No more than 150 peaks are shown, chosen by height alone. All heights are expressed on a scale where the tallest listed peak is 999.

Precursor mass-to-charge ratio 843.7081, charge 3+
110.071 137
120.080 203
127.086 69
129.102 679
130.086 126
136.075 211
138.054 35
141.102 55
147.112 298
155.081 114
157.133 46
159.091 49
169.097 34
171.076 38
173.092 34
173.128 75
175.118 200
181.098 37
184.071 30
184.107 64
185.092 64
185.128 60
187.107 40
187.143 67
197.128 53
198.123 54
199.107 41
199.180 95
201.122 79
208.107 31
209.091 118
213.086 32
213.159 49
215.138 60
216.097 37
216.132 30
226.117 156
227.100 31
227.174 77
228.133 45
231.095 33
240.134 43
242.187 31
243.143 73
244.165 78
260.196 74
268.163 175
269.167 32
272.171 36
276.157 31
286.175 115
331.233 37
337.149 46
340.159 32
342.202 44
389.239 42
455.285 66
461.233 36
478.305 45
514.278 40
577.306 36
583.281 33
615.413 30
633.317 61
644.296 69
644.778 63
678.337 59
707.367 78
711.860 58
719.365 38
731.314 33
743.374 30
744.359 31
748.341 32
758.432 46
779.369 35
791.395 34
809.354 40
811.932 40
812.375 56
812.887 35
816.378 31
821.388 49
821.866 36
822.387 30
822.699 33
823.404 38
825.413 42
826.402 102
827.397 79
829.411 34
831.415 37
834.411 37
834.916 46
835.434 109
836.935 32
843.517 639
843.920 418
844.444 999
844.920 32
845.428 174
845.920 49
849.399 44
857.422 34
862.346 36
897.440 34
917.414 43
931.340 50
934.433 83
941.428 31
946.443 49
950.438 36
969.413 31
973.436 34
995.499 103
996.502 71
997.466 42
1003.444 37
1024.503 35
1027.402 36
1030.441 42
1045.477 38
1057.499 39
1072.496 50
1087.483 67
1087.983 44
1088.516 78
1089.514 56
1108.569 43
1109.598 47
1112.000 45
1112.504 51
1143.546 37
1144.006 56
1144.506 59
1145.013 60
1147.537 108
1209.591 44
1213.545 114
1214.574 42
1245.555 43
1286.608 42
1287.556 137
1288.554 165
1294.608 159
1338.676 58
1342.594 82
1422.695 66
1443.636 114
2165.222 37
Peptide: NKNDDDNDIM(ox)ETLC(cam)KNDFALK (confidence 0.99)
Mods: oxidation on M10 and carbamidomethylation on C14
Molecular formula: C103H165N29O41S2
Calculated mass: 2528.1159 Da
Error: -5.3 ppm
Bond coverage: 11 of 20
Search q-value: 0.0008
Organism: Homo sapiens
Measured neutral mass: 2528.102 Da
Residues the ladder does not order: N1-K2, N3-N7, I9-M10, E11-T12, C14-K15, N16-D17
What each peak is: immonium F at 120.080 | y(1)-18 at 129.102 | y(1)-17 at 130.086 | y(1) at 147.112 | b(2)-17 at 226.117 | y(2)-18 at 242.187 | b(2) at 243.143 | y(2) at 260.196 | y(3) at 331.233 | b(3)-17 at 340.159 | y(4) at 478.305 | y(6) at 707.367 | y(13)-17^2+ at 791.395 | y(14)-64^2+ at 825.413 | y(14)^2+ at 857.422 | b(8) at 931.340 | y(8) at 995.499 | y(8) M+1 at 996.502 | b(9)-17 at 1027.402 | y(9) at 1108.569 | y(19)-64^2+ at 1112.000 | y(19)-64^2+ M+1 at 1112.504 | y(19)^2+ at 1144.006 | y(19)^2+ M+1 at 1144.506 | y(19)^2+ M+2 at 1145.013 | y(11) at 1338.676

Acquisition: The sample under study is from Homo sapiens. The sample: material: integrin adhesion complexes from keratinocytes; time: 72 h culture; extract: DTBP-crosslinked integrin adhesion complex isolation, in-gel trypsin digestion. Protease for the digest: trypsin. The measurements were made on Q Exactive HF.